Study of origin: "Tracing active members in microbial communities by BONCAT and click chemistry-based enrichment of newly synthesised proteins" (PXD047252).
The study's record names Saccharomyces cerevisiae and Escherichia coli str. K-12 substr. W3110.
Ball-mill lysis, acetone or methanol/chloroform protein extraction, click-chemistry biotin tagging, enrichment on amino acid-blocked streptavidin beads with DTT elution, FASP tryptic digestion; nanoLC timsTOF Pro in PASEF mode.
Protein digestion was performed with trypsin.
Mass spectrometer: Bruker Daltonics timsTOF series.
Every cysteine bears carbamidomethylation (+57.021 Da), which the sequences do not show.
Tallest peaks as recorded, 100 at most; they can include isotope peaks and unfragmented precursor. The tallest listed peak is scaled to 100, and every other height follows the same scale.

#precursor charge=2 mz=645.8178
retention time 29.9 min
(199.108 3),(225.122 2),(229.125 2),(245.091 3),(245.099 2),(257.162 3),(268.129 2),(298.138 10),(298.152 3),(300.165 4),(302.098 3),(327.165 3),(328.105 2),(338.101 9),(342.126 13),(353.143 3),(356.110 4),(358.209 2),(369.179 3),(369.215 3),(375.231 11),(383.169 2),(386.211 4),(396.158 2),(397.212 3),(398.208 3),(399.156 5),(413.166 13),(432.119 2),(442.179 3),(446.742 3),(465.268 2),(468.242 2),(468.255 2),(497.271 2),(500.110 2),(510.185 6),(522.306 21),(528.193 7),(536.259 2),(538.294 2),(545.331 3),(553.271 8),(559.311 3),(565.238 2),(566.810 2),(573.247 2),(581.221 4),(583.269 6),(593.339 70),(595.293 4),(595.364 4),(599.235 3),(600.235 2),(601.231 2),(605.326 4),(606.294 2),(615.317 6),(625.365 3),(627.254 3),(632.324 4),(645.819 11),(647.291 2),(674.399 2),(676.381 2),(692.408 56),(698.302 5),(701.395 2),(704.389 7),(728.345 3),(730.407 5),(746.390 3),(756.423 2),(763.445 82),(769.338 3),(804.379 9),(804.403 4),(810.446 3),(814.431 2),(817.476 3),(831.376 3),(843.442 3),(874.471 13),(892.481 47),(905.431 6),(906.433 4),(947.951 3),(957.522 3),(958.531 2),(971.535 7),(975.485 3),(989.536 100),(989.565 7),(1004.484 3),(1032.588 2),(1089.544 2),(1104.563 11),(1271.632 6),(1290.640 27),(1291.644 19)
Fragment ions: 298.138 int(PEA), 302.098 b3, 342.126 int(DPE), 358.209 y3-NH3, 375.231 y3, 399.156 b4, 413.166 int(DPEA), 446.742 y8^2, 468.242 int(PEAVA), 510.185 b5-H2O, 522.306 y4, 528.193 b5, 581.221 b6-H2O, 593.339 y5, 599.235 b6, 615.317 int(PEAVAF), 645.819 precursor^2, 674.399 y6-H2O, 692.408 y6, 698.302 b7, 763.445 y7, 769.338 b8, 874.471 y8-H2O, 892.481 y8, 971.535 y9-H2O, 989.536 y9, 1104.563 y10
Likeliest peptide: ADDPEAVAFVTR - firm, 99%
Modifications: none
Theoretical neutral mass: 1289.6252 Da
Error: -3.2 ppm
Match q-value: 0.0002
Residues the ladder does not order: A1-D2, V10-R12